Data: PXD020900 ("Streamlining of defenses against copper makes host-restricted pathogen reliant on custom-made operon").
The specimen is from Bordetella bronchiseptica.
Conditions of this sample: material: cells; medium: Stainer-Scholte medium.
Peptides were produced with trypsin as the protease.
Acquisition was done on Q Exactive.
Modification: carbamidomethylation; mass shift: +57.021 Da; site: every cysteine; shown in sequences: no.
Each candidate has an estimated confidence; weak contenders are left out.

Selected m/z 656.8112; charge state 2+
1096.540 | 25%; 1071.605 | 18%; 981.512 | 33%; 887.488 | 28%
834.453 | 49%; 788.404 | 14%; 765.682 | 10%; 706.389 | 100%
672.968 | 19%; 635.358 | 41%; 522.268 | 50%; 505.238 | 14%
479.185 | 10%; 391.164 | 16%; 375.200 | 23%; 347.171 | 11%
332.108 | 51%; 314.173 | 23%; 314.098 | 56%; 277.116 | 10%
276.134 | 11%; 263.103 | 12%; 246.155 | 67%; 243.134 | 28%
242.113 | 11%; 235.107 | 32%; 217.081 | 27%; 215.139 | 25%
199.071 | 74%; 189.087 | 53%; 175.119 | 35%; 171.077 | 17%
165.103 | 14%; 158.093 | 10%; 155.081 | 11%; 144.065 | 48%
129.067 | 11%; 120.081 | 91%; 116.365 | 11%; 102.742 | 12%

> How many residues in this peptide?
It contains 11 residues.

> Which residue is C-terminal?
It is arginine (R).

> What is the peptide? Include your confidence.
DTDFQALFEAR
Match confidence: 0.99
Alternative assignments: -

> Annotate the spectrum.
706.389 y6; 120.081 imm. F; 199.071 b2-H2O; 246.155 y2; 314.098 b3-H2O; 189.087 a2; 332.108 b3; 522.268 y4; 834.453 y7; 635.358 y5; 175.119 y1; 981.512 y8; 235.107 int(DF-CO); 217.081 b2; 1096.540 y9; 375.200 y3; 391.164 int(DFQ); 505.238 y4-NH3; 263.103 int(DF); 347.171 int(FQA); 276.134 int(FQ); 479.185 b4; 158.093 y1-NH3; 277.116 int(FE)

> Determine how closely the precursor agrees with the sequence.
The calculated m/z comes out at 656.8120, for an error of -1.3 ppm.